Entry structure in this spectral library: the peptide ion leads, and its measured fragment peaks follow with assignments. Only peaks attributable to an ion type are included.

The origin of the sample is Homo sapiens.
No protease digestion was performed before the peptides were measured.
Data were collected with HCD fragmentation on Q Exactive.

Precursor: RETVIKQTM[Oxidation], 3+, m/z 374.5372
86.097 : 100.0 <L/I immonium> | 387.199 : 62.0 <b3+> | 486.267 : 59.7 <b4+> | 523.255 : 34.0 <y4+> | 84.081 : 29.0 <K-NH3 immonium> |
636.338 : 23.0 <y5+> | 458.272 : 21.8 <a4+> | 166.053 : 18.2 <y1+> | 599.351 : 13.7 <b5+> | 286.151 : 12.1 <b2+> |
369.189 : 10.8 <b3-H2O+> | 359.203 : 8.2 <a3+> | 353.206 : 7.9 <prec-CH4SO+++> | 368.208 : 7.4 <y6++> | 101.071 : 6.9 <Q immonium> |
267.100 : 6.9 <y2+> | 419.249 : 6.2 <b7-H2O++> | 370.244 : 5.8 <internal-IKQ> | 377.148 : 5.5 <y3-H2O+> | 84.045 : 5.4 <E-H2O immonium> |
478.784 : 5.1 <b8++> | 505.246 : 5.0 <y4-H2O+> | 727.442 : 4.8 <b6+> | 571.359 : 4.7 <a5+> | 469.775 : 4.6 <b8-H2O++> |
572.341 : 4.5 <y5-CH4SO+> | 242.187 : 4.4 <internal-IK> | 428.257 : 4.4 <b7++> | 378.132 : 4.3 <y3-NH3+> | 395.159 : 4.1 <y3+> |
102.055 : 3.4 <E immonium> | 470.271 : 3.2 <b8-NH3++> | 358.209 : 3.1 <internal-KQT> | 257.160 : 2.9 <internal-KQ> | 468.258 : 2.9 <b4-H2O+> |
318.672 : 2.6 <y5++> | 112.087 : 2.4 <R-NH3 immonium>
Estimated confidence: almost certain

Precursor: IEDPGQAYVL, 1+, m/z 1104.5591
874.393 : 100.0 <b8+> | 711.330 : 97.0 <b7+> | 747.403 : 77.4 <y7+> | 973.463 : 67.6 <b9+> | 283.140 : 65.0 <internal-PGQ> |
640.293 : 49.3 <b6+> | 354.177 : 48.4 <internal-PGQA> | 616.308 : 48.2 <internal-PGQAYV> | 517.241 : 41.8 <internal-PGQAY> | 398.167 : 23.7 <internal-DPGQ> |
86.097 : 19.9 <L/I immonium> | 862.431 : 13.7 <y8+> | 956.438 : 11.5 <b9-NH3+> | 857.369 : 9.6 <b8-NH3+> | 844.423 : 8.5 <y8-H2O+> |
694.301 : 8.3 <b7-NH3+> | 358.160 : 8.0 <b3+> | 1086.550 : 7.8 <prec-H2O+> | 243.134 : 7.7 <b2+> | 136.076 : 7.3 <Y immonium> |
693.322 : 6.8 <b7-H2O+> | 484.240 : 6.7 <a5+> | 101.071 : 6.3 <Q immonium> | 856.381 : 5.8 <b8-H2O+> | 512.235 : 5.0 <b5+> |
334.175 : 5.0 <internal-AYV> | 623.260 : 4.6 <b6-NH3+> | 845.408 : 4.2 <y8-NH3+> | 363.166 : 4.1 <internal-QAY> | 270.108 : 4.1 <internal-DPG> |
462.235 : 4.0 <internal-QAYV> | 215.140 : 3.8 <a2+> | 622.282 : 3.7 <b6-H2O+>
Estimated confidence: almost certain

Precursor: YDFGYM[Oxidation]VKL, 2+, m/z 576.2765
136.076 : 100.0 <Y immonium> | 86.097 : 91.4 <L/I immonium> | 120.081 : 69.3 <F immonium> | 279.098 : 33.3 <b2+> | 132.102 : 29.3 <y1+> |
873.454 : 28.6 <y7+> | 251.103 : 27.2 <a2+> | 726.386 : 18.8 <y6+> | 988.482 : 13.1 <y8+> | 809.454 : 12.0 <y7-CH4SO+> |
260.197 : 10.9 <y2+> | 84.081 : 7.8 <K-NH3 immonium> | 437.233 : 6.6 <y7++> | 669.362 : 6.1 <y5+> | 368.127 : 6.1 <internal-GYM[Oxidation]> |
662.385 : 4.2 <y6-CH4SO+> | 506.304 : 3.9 <y4+> | 467.195 : 3.7 <internal-GYM[Oxidation]V> | 228.171 : 3.6 <internal-VK> | 88.040 : 3.2 <D immonium> |
359.265 : 3.1 <y3+> | 247.111 : 3.0 <internal-M[Oxidation]V> | 311.107 : 2.9 <internal-YM[Oxidation]>
Estimated confidence: almost certain

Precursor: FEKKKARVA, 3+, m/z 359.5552
120.081 : 100.0 <F immonium> | 84.081 : 76.4 <K-NH3 immonium> | 465.301 : 44.2 <y8++> | 90.056 : 36.0 <y1+> | 456.295 : 30.3 <y8-H2O++> |
400.777 : 26.4 <y7++> | 102.055 : 24.1 <E immonium> | 84.045 : 20.7 <E-H2O immonium> | 416.262 : 19.2 <y4+> | 544.357 : 15.2 <y5+> |
249.123 : 11.3 <a2+> | 435.765 : 8.0 <b7-H2O++> | 353.883 : 6.2 <prec-NH3+++> | 277.118 : 5.4 <b2+> | 189.122 : 4.6 <y2+>
Estimated confidence: highly likely

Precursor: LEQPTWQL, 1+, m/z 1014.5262
644.340 : 100.0 <y5+> | 513.247 : 36.1 <internal-QPTW> | 755.372 : 25.3 <b6+> | 371.192 : 21.3 <b3+> | 737.359 : 16.7 <b6-H2O+> |
86.097 : 15.1 <L/I immonium> | 772.398 : 14.8 <y6+> | 446.240 : 14.6 <y3+> | 385.187 : 14.4 <internal-PTW> | 627.315 : 14.3 <y5-NH3+> |
101.071 : 13.6 <Q immonium> | 243.134 : 13.4 <b2+> | 754.387 : 13.3 <y6-H2O+> | 626.330 : 13.1 <y5-H2O+> | 367.176 : 12.8 <internal-PTW-H2O> |
883.426 : 10.8 <b7+> | 159.092 : 10.0 <W immonium> | 260.161 : 9.2 <y2+> | 569.295 : 8.3 <b5+> | 865.419 : 8.1 <b7-H2O+> |
551.285 : 7.0 <b5-H2O+> | 84.045 : 4.4 <E-H2O immonium> | 215.139 : 4.4 <a2+> | 309.156 : 4.2 <internal-QPT-H2O> | 327.167 : 4.2 <internal-QPT> |
242.150 : 4.2 <y2-H2O+> | 416.192 : 3.5 <internal-TWQ> | 997.503 : 3.2 <prec-NH3+>
Estimated confidence: almost certain

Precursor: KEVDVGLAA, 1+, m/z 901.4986
741.412 : 100.0 <b7+> | 571.309 : 82.4 <b5+> | 812.450 : 80.5 <b8+> | 472.240 : 54.0 <b4+> | 84.081 : 43.2 <K-NH3 immonium> |
357.213 : 26.6 <b3+> | 628.329 : 25.6 <b6+> | 713.418 : 23.3 <a7+> | 454.229 : 18.4 <b4-H2O+> | 543.317 : 17.4 <a5+> |
385.208 : 14.8 <internal-DVGL> | 784.456 : 14.6 <a8+> | 883.488 : 13.9 <prec-H2O+> | 723.401 : 11.1 <b7-H2O+> | 553.295 : 10.1 <b5-H2O+> |
258.144 : 9.9 <b2+> | 794.446 : 8.1 <b8-H2O+> | 86.097 : 5.8 <L/I immonium> | 272.125 : 5.6 <internal-DVG> | 644.360 : 5.4 <y7+> |
344.146 : 5.3 <internal-EVD> | 72.082 : 5.3 <V immonium> | 610.322 : 4.7 <b6-H2O+> | 443.216 : 4.5 <internal-EVDV> | 101.108 : 3.7 <a1+> |
430.266 : 3.6 <y5+> | 341.218 : 3.4 <internal-VGLA> | 331.199 : 3.3 <y4+> | 371.191 : 3.3 <internal-VDVG> | 329.219 : 1.6 <a3+> |
230.149 : 1.5 <a2+> | 242.151 : 1.5 <internal-GLA>
Estimated confidence: almost certain